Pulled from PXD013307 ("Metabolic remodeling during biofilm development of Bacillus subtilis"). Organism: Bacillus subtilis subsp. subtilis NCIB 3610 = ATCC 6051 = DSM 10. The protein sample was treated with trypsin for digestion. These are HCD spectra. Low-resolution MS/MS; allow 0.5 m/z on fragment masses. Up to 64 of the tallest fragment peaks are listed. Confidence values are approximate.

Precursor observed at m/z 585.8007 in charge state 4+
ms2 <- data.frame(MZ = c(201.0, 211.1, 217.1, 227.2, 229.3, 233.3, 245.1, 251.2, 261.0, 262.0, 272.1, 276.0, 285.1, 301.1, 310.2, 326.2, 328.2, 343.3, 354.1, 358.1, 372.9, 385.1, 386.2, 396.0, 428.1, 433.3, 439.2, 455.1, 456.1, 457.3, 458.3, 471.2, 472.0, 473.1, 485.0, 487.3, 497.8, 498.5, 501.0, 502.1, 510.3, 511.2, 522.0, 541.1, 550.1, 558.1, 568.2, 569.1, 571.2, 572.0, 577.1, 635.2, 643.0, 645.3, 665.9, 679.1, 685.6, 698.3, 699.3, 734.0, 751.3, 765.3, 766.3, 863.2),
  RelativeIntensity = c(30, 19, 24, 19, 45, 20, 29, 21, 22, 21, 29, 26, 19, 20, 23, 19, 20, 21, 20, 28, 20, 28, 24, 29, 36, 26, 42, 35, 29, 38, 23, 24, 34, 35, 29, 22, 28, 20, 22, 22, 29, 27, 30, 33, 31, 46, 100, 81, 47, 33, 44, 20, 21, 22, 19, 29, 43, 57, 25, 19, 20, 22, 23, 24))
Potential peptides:
1) TPQEEILC(+57.02)DLFMEVLHLPR: very high
Modified residues: carbamidomethylation on C8 | Elemental formula: C104H166N26O31S2 | Theoretical neutral mass: 2339.1654 Da | Precursor mass error: +3.6 ppm | Share of listed intensity explained: 18% | Cleavages seen: 8 of 18 | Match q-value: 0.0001 | Neutral mass: 2339.174 Da | Order not shown by the fragments: T1-I6, D9-L10, F11-V14, P18-R19
Peaks accounted for:
mz,ion
698.3,b6
571.2,y9²⁺
685.6,y11²⁺
457.3,y11³⁺
522.0,y4
272.1,y2
385.1,y3
699.3,b6 iso1
765.3,y12²⁺
635.2,y5